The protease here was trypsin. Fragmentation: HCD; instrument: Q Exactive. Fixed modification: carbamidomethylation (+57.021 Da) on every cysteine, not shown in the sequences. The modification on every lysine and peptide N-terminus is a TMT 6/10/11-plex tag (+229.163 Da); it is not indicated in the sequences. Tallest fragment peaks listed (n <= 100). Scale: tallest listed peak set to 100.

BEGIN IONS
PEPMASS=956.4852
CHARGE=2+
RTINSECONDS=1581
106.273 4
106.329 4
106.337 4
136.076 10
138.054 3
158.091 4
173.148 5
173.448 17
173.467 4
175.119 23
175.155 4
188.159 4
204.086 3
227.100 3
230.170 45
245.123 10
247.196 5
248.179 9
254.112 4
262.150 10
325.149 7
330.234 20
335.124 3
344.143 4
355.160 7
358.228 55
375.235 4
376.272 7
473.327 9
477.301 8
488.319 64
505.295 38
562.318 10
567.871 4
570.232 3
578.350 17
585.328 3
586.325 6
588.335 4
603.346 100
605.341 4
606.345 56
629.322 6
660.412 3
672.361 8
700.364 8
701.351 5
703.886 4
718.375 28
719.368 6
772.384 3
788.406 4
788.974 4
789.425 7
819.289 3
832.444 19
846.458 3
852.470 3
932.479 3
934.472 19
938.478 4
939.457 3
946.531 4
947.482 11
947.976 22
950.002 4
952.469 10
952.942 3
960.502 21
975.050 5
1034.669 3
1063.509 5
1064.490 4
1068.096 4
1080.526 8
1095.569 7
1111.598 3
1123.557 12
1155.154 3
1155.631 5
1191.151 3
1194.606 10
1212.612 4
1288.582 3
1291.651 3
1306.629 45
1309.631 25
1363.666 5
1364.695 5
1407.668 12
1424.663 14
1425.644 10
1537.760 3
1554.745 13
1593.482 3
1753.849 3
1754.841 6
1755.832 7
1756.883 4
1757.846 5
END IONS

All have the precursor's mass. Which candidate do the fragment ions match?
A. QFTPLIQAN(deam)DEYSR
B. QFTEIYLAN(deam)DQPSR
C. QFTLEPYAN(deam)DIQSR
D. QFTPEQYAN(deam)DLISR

D (QFTPEQYAN(deam)DLISR).

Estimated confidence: 0.99
Peak annotations: immonium Y 136.076, y1-NH3 158.091, y1 175.119, int PE 227.100, intact tag 230.170, y2-NH3 245.123, y2 262.150, a1 330.234, int N(deam)DL 344.143, int PEQ 355.160, b1 358.228, y3 375.235, a2 477.301, y4 488.319, b2 505.295, a3 578.350, y5-H2O 585.328, y5-NH3 586.325, b3-H2O 588.335, y5 603.346, b3 606.345, y6-H2O 700.364, y6-NH3 701.351, y6 718.375, y7-NH3 772.384, y7 789.425, b5 832.444, y8-H2O 934.472, precursor-H2O 2+ 947.482, precursor-NH3 2+ 947.976, y8 952.469, b6 960.502, y9-NH3 1063.509, y9 1080.526, a7 1095.569, b7 1123.557, b8 1194.606, y11 1306.629, b9 1309.631, y12 1407.668, b10 1424.663, b11 1537.760, y13 1554.745